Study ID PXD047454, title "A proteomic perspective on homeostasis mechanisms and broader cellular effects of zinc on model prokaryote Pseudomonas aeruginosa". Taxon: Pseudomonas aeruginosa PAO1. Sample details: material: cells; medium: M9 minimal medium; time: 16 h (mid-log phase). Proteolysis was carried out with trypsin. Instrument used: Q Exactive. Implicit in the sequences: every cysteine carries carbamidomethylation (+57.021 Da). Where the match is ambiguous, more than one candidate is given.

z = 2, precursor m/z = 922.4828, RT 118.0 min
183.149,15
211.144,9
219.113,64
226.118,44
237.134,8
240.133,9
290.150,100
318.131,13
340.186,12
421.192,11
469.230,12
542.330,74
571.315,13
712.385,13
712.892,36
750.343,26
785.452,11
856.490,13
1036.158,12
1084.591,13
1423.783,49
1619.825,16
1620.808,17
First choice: FAAMPIEEVAKDPQAVK
Confidence: 90%
Modified residues: none
Formula: C83H134N20O25S
Calculated monoisotopic mass: 1842.9550 Da
Backbone bonds with an ion: 7 of 16
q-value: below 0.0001
Measured neutral mass: 1842.951 Da
Fragment assignments: 290.150 [b_3]; 542.330 [y_5]; 219.113 [b_2]; 1423.783 [y_13]; 226.118 [int(PQ)]; 183.149 [int(PI-CO)]; 1084.591 [y_10]; 856.490 [y_8]; 340.186 [int(PIE)]; 469.230 [int(PIEE)]; 421.192 [b_4]; 785.452 [y_7]; 211.144 [int(PI)]